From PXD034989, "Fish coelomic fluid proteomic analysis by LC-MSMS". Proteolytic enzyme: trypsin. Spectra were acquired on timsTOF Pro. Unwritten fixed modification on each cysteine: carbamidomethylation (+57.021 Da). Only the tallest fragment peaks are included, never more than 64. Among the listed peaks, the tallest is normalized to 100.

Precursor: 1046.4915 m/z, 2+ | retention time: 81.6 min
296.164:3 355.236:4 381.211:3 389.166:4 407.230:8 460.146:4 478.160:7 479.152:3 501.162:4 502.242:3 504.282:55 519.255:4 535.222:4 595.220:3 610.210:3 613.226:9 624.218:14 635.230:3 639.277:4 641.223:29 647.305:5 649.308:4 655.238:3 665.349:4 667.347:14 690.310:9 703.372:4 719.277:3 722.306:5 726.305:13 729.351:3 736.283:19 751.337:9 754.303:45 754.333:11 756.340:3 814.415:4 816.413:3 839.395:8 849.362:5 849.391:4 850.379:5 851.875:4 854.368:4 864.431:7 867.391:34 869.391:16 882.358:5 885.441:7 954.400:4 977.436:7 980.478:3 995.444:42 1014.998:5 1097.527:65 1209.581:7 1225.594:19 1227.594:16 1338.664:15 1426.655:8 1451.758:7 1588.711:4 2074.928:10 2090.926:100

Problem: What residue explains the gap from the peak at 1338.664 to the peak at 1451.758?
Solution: It works out to 113.094, which fits leucine or isoleucine (L/I) (residue mass 113.084).

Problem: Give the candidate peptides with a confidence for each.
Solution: DSQM[Oxidation]YLIQPDAFYPPYK [99%]

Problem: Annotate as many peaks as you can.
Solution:
| m/z | ion |
|---|---|
| 355.236 | internal LIQ |
| 407.230 | y3 |
| 460.146 | b4-H2O |
| 478.160 | b4 |
| 504.282 | y4 |
| 613.226 | a5 |
| 641.223 | b5 |
| 667.347 | y5 |
| 690.310 | b6-CH4SO |
| 736.283 | b6-H2O |
| 754.303 | b6 |
| 814.415 | y6 |
| 839.395 | a7 |
| 849.391 | b7-H2O |
| 850.379 | b7-NH3 |
| 867.391 | b7 |
| 885.441 | y7 |
| 977.436 | b8-H2O |
| 980.478 | y16-NH3^2 |
| 995.444 | b8 |
| 1097.527 | y9 |
| 1225.594 | y10 |
| 1338.664 | y11 |
| 1451.758 | y12 |
| 1588.711 | b13 |

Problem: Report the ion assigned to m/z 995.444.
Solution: The peak at m/z 995.444 is b8: the first 8 residues (DSQMYLIQ), charge 1+.

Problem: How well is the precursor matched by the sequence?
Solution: Theory gives m/z 1046.4902; the error is then +1.2 ppm.

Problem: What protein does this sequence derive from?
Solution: Fibrinogen beta chain (fgb, A0A8C9XMH8, Sander lucioperca), residues 253 to 269.